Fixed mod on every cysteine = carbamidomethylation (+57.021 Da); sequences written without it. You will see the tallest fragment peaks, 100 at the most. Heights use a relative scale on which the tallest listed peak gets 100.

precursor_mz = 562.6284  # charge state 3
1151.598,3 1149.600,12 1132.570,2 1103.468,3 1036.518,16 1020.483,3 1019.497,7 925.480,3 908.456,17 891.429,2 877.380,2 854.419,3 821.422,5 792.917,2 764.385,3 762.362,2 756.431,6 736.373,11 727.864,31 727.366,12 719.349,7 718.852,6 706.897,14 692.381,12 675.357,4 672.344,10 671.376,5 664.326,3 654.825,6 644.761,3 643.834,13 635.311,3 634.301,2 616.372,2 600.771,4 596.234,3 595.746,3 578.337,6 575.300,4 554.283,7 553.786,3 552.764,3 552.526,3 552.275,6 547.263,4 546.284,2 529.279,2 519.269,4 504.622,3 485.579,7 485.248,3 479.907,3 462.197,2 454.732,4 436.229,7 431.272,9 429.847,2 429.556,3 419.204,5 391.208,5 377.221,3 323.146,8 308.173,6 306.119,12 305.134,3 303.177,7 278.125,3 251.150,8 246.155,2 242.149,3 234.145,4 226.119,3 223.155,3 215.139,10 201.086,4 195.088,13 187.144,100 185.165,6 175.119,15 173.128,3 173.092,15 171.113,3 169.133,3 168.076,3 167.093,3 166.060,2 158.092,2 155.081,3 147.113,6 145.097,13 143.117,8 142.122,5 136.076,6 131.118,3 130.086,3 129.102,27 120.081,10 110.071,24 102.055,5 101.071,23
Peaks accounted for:
- imm. Q, 101.071
- imm. E, 102.055
- imm. H, 110.071
- imm. F, 120.081
- y1-NH3, 158.092
- int GH-CO, 167.093
- y1, 175.119
- a2, 187.144
- int GH, 195.088
- b2, 215.139
- int HL-CO, 223.155
- int IQ, 242.149
- int HL, 251.150
- y2, 303.177
- int GHL, 308.173
- int QGH, 323.146
- y3, 431.272
- int IQGH, 436.229
- y7^2, 454.732
- b5-H2O, 519.269
- y9^2, 575.300
- y4, 578.337
- y10^2, 643.834
- y11^2, 672.344
- y5-NH3, 675.357
- y5, 692.381
- y12-H2O^2, 727.366
- y12-NH3^2, 727.864
- y12^2, 736.373
- y13^2, 792.917
- y6, 821.422
- y7-NH3, 891.429
- y7, 908.456
- y8-NH3, 1019.497
- y8, 1036.518
- y9-NH3, 1132.570
- y9, 1149.600
What it could be:
#1 TIQGHLQSENFKQR: 99%
PTMs: none | Elemental formula: C72H116N24O23 | Protein's organism: Homo sapiens | Neutral mass: 1684.863 Da | Stretches of unproven order: none

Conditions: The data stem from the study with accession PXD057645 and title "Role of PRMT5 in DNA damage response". Species of origin: Homo sapiens. Experimental condition: treatment: untreated. Proteins were digested with trypsin. Note that the data were acquired on Orbitrap Exploris 240 with HCD fragmentation.